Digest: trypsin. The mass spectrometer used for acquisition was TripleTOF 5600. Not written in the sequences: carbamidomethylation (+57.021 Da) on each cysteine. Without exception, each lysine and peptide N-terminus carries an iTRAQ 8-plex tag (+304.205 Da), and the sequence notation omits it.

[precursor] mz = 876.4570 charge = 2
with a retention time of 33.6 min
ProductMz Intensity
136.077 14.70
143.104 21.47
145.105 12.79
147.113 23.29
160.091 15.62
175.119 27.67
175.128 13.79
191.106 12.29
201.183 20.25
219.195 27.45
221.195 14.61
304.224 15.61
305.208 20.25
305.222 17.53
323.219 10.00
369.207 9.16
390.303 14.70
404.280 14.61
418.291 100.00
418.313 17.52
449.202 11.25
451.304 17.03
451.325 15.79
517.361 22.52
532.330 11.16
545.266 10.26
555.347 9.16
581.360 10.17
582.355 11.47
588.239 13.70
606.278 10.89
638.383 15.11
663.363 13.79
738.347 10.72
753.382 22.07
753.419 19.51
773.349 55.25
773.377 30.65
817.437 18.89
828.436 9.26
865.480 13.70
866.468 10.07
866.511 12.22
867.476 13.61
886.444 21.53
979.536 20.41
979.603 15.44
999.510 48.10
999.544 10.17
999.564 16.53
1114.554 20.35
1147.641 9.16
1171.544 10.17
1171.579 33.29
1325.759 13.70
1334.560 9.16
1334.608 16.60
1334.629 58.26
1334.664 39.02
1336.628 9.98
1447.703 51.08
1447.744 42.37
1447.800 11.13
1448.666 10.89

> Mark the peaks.
175.119 is y1, 773.349 is y7, 886.444 is y8, 999.544 is y9, 1114.554 is y10, 1171.579 is y11, 1334.629 is y12, 418.291 is b1, 581.360 is b2, 638.383 is b3, 753.419 is b4, 588.239 is y5-NH3, 390.303 is a1, 867.476 is prec-H2O++, 449.202 is internal YGDI, 136.077 is immonium Y

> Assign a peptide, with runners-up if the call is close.
1. IYGDIIPAPMSDR - 0.99

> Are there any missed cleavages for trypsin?
None present.

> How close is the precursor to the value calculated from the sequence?
Theoretical m/z = 876.4688, thus error = -13.5 ppm.

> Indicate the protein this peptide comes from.
Succinate-semialdehyde dehydrogenase (Ahy_A07g035935, A0A445CEU3), residues 179 to 191.

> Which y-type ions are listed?
y1, y7, y8, y9, y10, y11 and y12.